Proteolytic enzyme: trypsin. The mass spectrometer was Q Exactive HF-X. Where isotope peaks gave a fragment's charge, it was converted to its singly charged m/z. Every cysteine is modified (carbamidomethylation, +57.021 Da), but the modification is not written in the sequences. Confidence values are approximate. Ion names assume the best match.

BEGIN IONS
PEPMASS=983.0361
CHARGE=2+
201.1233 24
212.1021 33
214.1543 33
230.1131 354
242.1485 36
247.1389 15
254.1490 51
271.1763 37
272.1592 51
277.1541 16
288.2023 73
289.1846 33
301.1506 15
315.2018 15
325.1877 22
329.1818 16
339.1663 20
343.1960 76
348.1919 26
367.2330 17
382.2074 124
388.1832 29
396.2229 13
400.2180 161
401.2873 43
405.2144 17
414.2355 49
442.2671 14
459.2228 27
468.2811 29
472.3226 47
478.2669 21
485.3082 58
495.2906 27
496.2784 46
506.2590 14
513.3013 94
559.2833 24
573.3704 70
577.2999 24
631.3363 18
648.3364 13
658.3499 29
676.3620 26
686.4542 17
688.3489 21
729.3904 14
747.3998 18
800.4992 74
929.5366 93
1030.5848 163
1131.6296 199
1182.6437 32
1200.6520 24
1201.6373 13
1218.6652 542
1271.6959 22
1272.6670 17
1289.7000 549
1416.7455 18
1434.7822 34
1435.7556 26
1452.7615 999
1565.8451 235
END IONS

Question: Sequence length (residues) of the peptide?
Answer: Residues: 18.

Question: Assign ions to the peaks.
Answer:
y(2) +LR	288.2023
y(3) +I	401.2873
y(4) +A	472.3226
y(5) +T	573.3704
y(6) +L	686.4542
y(7) +N	800.4992
y(8) +E	929.5366
y(9) +T	1030.5848
y(10) +T	1131.6296
y(11) +S	1218.6652
y(12) +A	1289.7000
y(13) +Y	1452.7615
y(14) +I	1565.8451
b(3) +AVT	272.1592
b(4) +Q	400.2180
b(5) +I	513.3013
b(6) +Y	676.3620
b(7) +A	747.3998
y(2)-NH3	271.1763
y(11)-H2O	1200.6520
y(11)-NH3	1201.6373
y(12)-H2O	1271.6959
y(12)-NH3	1272.6670
b(3)-H2O	254.1490
b(4)-H2O	382.2074
b(5)-H2O	495.2906
b(5)-NH3	496.2784
b(6)-H2O	658.3499
b(7)-H2O	729.3904
a(5)	485.3082
internal VT	201.1233
internal TQ-H2O	212.1021
internal QI-CO	214.1543
internal TQ	230.1131
internal QI	242.1485
internal IY	277.1541
internal TQI-H2O	325.1877
internal VTQ	329.1818
internal TQI	343.1960
internal IYA	348.1919
internal QIY	405.2144
internal VTQI	442.2671
internal TQIY	506.2590

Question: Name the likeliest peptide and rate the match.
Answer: AVTQIYASTTENLTAILR (99%)

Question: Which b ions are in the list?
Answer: b3, b4, b5, b6 and b7.